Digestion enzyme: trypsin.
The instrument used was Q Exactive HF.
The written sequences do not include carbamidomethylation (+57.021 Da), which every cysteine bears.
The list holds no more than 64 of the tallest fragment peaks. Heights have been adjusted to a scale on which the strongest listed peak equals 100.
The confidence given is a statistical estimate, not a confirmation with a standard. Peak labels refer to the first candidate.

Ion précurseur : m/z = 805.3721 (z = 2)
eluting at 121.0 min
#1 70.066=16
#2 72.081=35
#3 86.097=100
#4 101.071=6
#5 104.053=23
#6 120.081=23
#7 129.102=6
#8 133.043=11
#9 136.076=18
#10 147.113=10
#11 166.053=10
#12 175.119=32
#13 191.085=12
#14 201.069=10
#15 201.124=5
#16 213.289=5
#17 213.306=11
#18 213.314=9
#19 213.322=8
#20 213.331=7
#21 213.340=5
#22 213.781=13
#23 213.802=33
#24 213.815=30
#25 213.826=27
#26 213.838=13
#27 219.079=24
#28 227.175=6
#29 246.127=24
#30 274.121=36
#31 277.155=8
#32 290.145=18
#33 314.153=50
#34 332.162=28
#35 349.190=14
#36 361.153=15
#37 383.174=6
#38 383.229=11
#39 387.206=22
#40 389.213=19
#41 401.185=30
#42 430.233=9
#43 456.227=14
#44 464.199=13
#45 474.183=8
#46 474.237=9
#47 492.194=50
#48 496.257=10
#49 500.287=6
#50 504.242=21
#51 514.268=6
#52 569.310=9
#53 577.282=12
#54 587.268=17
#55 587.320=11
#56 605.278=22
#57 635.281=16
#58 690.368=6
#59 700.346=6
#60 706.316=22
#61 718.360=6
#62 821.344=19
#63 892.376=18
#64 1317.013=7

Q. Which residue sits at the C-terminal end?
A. The residue is arginine (R).

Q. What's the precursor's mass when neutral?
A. 1608.730 Da = 2 × (m/z − 1.00728).

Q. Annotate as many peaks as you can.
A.
m/z 175.119: y1
m/z 290.145: y2
m/z 389.213: y3
m/z 504.242: y4
m/z 635.281: y5
m/z 706.316: y6
m/z 821.344: y7
m/z 892.376: y8
m/z 219.079: b2
m/z 332.162: b3
m/z 492.194: b4
m/z 605.278: b5
m/z 718.360: b6
m/z 201.069: b2-H2O
m/z 314.153: b3-H2O
m/z 474.183: b4-H2O
m/z 587.268: b5-H2O
m/z 700.346: b6-H2O
m/z 191.085: a2
m/z 464.199: a4
m/z 577.282: a5
m/z 690.368: a6
m/z 201.124: int(SL)
m/z 227.175: int(IL)
m/z 246.127: int(LC-CO)
m/z 274.121: int(LC)
m/z 361.153: int(SLC)
m/z 387.206: int(LCI)
m/z 474.237: int(SLCI)
m/z 500.287: int(LCIL)
m/z 72.081: imm. V
m/z 86.097: imm. L/I
m/z 104.053: imm. M
m/z 133.043: imm. C(cam)

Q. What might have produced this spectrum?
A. MSLCILADAMDVDR
Estimated probability: 99%
Also possible: none found

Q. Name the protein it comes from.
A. Ribosomal protein (CNAG_02144, J9VQI1), residues 70 to 83.

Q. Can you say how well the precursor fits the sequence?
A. Theoretical m/z = 805.3728, thus error = -0.8 ppm.

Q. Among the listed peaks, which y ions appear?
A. y1, y2, y3, y4, y5, y6, y7 and y8.

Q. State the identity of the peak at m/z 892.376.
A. m/z 892.376, ion y8, the last 8 residues (ADAMDVDR), charge 1+.